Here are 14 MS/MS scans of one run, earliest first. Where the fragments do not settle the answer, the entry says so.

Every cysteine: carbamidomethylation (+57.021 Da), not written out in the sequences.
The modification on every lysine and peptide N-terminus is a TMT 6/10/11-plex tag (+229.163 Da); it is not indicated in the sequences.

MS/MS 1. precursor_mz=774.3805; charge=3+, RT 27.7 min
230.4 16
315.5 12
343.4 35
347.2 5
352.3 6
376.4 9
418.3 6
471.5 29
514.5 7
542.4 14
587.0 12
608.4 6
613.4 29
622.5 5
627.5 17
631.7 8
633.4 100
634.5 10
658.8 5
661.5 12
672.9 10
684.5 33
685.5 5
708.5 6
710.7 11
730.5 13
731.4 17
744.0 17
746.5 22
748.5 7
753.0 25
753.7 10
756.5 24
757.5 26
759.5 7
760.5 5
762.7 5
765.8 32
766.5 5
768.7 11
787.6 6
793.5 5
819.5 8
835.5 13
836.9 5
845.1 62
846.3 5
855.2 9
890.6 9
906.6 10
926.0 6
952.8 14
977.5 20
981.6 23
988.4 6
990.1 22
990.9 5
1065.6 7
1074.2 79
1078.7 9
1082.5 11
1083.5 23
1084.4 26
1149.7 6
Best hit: unidentified
Precursor neutral mass: 2320.120 Da

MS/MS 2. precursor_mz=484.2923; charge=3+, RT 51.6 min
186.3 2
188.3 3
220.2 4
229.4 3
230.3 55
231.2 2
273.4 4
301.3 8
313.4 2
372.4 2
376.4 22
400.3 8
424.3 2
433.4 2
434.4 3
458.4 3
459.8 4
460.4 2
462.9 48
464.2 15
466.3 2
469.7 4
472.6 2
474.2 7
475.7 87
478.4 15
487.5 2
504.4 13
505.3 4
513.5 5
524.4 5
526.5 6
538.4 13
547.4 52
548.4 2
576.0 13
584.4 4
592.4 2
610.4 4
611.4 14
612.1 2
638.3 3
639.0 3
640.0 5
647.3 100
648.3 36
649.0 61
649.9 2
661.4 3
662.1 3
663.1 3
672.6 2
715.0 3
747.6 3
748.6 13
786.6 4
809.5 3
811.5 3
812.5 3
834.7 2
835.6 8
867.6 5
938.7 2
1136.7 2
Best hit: unassigned
Precursor neutral mass: 1449.855 Da

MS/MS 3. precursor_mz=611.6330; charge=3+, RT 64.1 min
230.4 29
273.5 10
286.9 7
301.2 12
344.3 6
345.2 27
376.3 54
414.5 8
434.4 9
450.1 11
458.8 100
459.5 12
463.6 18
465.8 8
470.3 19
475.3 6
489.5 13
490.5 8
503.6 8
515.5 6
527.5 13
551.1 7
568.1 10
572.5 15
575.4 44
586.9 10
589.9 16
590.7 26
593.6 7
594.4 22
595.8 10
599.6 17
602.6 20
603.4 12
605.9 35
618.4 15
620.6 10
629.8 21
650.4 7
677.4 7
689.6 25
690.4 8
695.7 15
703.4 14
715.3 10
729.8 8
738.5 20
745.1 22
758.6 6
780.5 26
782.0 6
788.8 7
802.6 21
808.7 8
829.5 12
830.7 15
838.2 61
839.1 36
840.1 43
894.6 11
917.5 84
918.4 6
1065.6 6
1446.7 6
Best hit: DTEQVDNWMSK with a sodium ion in place of a proton (+21.982 Da) (unlocalised) (fairly confident)
Precursor neutral mass: 1831.877 Da
Matched peaks: 345.2 b1 | 376.3 y1 | 470.3 b6^2+ | 527.5 b7^2+ | 575.4 b3 | 594.4 y3 | 605.9 prec-H2O^3+ | 620.6 b8^2+ | 629.8 y8^2+ | 703.4 b4 | 745.1 y10^2+ | 780.5 y4 | 802.6 b5 | 894.6 y5

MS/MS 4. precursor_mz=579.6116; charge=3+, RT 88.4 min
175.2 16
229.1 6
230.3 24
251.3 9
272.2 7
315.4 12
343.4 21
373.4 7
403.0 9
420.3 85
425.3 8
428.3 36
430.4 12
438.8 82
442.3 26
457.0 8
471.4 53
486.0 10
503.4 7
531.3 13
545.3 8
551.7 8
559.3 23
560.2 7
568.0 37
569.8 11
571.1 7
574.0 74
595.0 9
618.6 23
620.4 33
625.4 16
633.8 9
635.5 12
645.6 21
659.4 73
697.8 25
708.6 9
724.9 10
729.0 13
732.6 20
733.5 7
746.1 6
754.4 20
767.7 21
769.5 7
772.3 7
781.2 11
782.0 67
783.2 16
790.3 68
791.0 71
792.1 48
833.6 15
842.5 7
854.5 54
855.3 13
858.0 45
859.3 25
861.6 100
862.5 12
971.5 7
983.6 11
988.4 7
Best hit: IQFNESFAEMNR, carrying a sodium ion in place of a proton (+21.982 Da) at an undetermined site (fairly confident)
Precursor neutral mass: 1735.813 Da
Matched peaks: 175.2 y1 | 272.2 y2-NH3 | 315.4 a1 | 343.4 b1 | 420.3 y3 | 471.4 b2 | 486.0 b6^2+ | 503.4 y8^2+ | 531.3 y4-H2O | 559.3 b7^2+ | 574.0 prec-H2O^3+ | 595.0 b8^2+ | 618.6 b3 | 620.4 y5 | 633.8 y10^2+ | 659.4 b9^2+ | 697.8 y11^2+ | 724.9 b10^2+ | 732.6 b4 | 733.5 b4 iso1 | 782.0 b11^2+ | 854.5 y7 | 855.3 y7 iso1 | 988.4 y8-NH3

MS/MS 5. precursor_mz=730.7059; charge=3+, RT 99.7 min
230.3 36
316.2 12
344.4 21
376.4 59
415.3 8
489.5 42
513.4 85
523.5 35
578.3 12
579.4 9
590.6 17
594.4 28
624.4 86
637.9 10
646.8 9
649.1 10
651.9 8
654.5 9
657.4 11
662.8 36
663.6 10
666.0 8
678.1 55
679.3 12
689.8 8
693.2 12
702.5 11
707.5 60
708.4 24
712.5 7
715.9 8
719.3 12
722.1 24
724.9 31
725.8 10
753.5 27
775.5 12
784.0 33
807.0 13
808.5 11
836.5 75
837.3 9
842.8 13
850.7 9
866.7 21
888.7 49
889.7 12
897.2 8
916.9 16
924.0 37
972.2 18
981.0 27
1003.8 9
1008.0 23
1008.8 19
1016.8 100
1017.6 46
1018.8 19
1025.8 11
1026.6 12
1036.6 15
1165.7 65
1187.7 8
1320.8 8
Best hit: no peptide assigned
Precursor neutral mass: 2189.096 Da

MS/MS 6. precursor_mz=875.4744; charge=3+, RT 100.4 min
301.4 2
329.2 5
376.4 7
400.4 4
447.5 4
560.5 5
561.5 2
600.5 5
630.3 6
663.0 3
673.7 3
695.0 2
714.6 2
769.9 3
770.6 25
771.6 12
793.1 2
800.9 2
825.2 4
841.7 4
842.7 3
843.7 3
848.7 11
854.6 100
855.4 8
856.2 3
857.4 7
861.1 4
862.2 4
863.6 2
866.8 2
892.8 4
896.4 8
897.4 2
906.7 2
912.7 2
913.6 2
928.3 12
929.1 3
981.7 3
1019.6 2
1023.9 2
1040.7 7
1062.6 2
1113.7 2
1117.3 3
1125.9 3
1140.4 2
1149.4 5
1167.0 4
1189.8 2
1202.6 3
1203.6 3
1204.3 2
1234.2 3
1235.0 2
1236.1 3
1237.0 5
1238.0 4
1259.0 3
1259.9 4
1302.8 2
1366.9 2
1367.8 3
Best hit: no reliable match
Precursor neutral mass: 2623.401 Da

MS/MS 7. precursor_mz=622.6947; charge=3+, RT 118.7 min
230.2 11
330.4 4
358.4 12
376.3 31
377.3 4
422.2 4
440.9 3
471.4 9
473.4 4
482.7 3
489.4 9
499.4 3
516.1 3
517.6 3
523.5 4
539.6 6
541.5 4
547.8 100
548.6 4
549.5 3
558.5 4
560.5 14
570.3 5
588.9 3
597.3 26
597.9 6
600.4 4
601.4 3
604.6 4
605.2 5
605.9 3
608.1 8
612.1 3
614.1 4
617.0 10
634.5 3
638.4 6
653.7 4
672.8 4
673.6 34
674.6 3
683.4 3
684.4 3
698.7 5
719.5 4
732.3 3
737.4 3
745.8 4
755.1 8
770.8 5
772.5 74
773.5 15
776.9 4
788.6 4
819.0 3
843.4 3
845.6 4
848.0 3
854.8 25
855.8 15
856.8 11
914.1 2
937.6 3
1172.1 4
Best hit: QISVDVANDLALK and a sodium ion in place of a proton (+21.982 Da), position not fixed by the fragments (fairly confident)
Precursor neutral mass: 1865.062 Da
Matched peaks: 358.4 b1 or y1-H2O | 376.3 y1 | 377.3 y1 iso1 | 471.4 b2 | 489.4 y2 | 547.8 y8^2+ | 558.5 b3 | 560.5 y3 | 597.3 b9^2+ | 617.0 prec-H2O^3+ | 673.6 y4 | 674.6 y4 iso1 | 755.1 y12^2+ | 772.5 b5 | 773.5 b5 iso1

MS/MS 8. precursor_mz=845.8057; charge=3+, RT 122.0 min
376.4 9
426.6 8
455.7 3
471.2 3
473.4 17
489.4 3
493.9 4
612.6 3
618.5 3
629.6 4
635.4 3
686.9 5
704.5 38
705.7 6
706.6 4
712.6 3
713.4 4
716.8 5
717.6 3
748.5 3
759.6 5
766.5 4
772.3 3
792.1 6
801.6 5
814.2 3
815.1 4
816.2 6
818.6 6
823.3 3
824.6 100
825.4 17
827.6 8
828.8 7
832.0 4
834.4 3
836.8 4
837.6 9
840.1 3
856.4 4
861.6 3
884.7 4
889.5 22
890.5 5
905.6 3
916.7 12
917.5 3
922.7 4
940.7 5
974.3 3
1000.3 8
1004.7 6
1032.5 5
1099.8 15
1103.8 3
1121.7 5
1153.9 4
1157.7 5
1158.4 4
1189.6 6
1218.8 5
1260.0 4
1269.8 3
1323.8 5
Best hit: PVYDGGAPIIGYVVEM(ox)RPK (confident)
Calculated monoisotopic mass: 2534.3973 Da; Bonds covered: 14 of 18; Precursor neutral mass: 2534.395 Da
Matched peaks: 376.4 y1 | 426.6 b2 | 473.4 y2 | 629.6 y3 | 635.4 b11^2+ | 704.5 b4 | 705.7 b4 iso1 | 759.6 y4-NH3 | 818.6 b6 | 889.5 b7 | 890.5 b7 iso1 | 905.6 y5 | 916.7 y15^2+ | 974.3 y16^2+ | 1004.7 y6 | 1099.8 b9 | 1103.8 y7 | 1269.8 b11 | 1323.8 y9

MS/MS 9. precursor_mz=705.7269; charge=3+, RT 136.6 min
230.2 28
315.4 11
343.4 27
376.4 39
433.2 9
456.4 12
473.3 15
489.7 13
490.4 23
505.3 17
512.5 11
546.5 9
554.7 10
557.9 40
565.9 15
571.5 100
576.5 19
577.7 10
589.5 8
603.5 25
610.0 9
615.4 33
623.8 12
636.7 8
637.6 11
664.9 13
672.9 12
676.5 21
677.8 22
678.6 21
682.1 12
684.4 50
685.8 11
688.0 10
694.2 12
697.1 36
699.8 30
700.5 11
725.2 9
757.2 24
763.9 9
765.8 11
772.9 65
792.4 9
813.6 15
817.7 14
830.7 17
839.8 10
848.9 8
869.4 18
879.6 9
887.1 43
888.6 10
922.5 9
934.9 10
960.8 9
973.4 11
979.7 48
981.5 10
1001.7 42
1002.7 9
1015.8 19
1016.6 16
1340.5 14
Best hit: ILDSVEDNYIVLNK with a sodium ion in place of a proton (+21.982 Da) (unlocalised) (fairly confident)
Precursor neutral mass: 2114.159 Da
Matched peaks: 315.4 a1 | 343.4 b1 | 376.4 y1 | 456.4 b2 | 490.4 y2 | 512.5 b7^2+ | 571.5 b3 | 603.5 y3 | 615.4 y8^2+ | 699.8 prec-H2O^3+ | 757.2 b11^2+ | 772.9 y11^2+ | 813.6 b12^2+ | 830.7 y12^2+ | 887.1 y13^2+

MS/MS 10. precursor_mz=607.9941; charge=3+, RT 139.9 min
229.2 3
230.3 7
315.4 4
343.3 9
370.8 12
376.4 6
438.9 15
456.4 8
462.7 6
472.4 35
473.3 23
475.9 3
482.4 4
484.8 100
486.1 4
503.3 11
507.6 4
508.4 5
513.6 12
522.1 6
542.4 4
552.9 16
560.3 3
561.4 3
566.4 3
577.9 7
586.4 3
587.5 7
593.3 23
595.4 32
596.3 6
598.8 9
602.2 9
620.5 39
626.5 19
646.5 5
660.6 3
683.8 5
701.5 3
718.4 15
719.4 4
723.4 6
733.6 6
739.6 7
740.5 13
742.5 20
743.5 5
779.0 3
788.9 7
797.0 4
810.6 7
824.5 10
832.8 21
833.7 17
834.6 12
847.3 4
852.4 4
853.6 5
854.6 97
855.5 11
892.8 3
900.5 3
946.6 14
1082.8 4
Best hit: LLGILDVENTPCAR, carrying a sodium ion in place of a proton (+21.982 Da) at an undetermined site (fairly confident)
Precursor neutral mass: 1820.960 Da
Matched peaks: 229.2 y2-NH3 | 343.3 b1 | 438.9 b6^2+ | 456.4 b2 | 503.3 y4 | 513.6 b3 | 542.4 y9^2+ | 552.9 b8^2+ | 586.4 y5-H2O | 598.8 y10^2+ | 602.2 prec-H2O^3+ | 626.5 b4 | 660.6 b10^2+ | 683.8 y12^2+ | 718.4 y6 | 719.4 y6 iso1 | 739.6 b5 | 740.5 y13^2+ | 824.5 b13^2+ | 946.6 y8

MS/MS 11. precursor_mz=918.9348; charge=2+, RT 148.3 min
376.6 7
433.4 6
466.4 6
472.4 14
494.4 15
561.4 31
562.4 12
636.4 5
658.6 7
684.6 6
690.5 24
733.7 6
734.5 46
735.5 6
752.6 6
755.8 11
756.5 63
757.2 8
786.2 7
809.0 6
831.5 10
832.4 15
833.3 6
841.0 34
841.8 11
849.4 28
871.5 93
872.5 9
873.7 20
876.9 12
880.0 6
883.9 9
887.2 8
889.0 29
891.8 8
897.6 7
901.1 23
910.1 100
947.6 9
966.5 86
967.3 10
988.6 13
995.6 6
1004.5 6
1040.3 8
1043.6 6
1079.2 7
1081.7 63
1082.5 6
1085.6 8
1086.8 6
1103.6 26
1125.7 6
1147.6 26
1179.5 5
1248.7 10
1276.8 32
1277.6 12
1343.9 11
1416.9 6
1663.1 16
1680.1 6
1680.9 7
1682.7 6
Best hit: IEFDDFEECLLR with a sodium ion in place of a proton (+21.982 Da); the site is not settled (fairly confident)
Precursor neutral mass: 1835.855 Da
Matched peaks: 466.4 a2 | 494.4 b2 | 561.4 y4 | 562.4 y4 iso1 | 690.5 y5 | 756.5 b4 | 871.5 b5 | 872.5 b5 iso1 | 910.1 prec-H2O^2+ | 966.5 y7 | 967.3 y7 iso1 | 1081.7 y8 | 1082.5 y8 iso1 | 1147.6 b7 | 1276.8 b8 | 1277.6 b8 iso1 | 1343.9 y10

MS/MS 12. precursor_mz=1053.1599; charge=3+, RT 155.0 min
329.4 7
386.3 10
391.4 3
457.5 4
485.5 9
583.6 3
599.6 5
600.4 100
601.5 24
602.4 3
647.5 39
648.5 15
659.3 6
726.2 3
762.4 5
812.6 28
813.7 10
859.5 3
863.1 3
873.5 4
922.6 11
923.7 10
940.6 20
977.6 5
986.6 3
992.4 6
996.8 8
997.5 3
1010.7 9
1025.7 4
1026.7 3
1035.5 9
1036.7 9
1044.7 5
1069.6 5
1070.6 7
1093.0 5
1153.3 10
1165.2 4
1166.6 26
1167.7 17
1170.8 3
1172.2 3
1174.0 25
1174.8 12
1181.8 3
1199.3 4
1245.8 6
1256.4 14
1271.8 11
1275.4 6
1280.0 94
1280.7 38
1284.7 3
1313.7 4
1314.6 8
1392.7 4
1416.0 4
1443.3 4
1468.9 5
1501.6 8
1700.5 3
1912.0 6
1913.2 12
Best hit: not identified
Precursor neutral mass: 3156.458 Da

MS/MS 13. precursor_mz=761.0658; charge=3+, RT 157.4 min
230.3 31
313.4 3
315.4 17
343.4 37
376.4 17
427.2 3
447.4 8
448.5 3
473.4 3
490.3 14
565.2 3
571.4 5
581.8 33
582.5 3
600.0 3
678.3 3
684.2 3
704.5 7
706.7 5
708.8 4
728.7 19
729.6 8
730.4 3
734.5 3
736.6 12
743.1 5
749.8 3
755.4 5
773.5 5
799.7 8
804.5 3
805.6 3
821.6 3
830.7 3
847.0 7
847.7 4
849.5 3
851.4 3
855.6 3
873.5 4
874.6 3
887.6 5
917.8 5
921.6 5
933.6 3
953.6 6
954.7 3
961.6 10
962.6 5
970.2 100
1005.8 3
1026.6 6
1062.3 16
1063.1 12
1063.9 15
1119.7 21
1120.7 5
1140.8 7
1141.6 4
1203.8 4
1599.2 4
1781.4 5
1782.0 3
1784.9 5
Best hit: unidentified
Precursor neutral mass: 2280.176 Da

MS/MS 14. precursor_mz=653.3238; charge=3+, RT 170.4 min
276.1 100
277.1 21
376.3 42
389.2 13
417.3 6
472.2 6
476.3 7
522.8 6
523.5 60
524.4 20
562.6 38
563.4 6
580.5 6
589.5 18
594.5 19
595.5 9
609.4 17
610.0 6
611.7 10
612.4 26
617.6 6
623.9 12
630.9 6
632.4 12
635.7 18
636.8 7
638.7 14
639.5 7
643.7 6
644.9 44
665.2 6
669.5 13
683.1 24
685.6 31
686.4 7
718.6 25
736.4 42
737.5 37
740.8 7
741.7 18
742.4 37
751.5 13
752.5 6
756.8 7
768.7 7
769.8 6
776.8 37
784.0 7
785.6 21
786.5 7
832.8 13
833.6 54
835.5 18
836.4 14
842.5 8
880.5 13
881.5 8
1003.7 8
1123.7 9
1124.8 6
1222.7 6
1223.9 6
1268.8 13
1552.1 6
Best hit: GMYGIENEVFLSLPC (confident)
Calculated monoisotopic mass: 1956.9528 Da; Bonds covered: 8 of 14; Precursor neutral mass: 1956.950 Da
Matched peaks: 276.1 y2 | 376.3 b5^2+ | 389.2 y3 | 476.3 y4 | 562.6 b8^2+ | 589.5 y5 | 611.7 b9^2+ | 685.6 b10^2+ | 736.4 y6 | 751.5 b5 | 752.5 b5 iso1 | 776.8 b12-H2O^2+ | 785.6 b12^2+ | 835.5 y7 | 880.5 b6 | 1123.7 b8 | 1124.8 b8 iso1 | 1222.7 b9 | 1223.9 b9 iso1

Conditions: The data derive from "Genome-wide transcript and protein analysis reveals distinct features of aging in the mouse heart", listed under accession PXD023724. This one is from Mus musculus. Sample conditions: strain: Diversity Outbred; material: heart; mixed in run: 10 mice of ages 6, 12 and 18 months, both sexes. Proteins were digested with trypsin. Instrument: Orbitrap Fusion (fragmentation by CID). Fragment masses are of low resolution, good to about 0.5 m/z.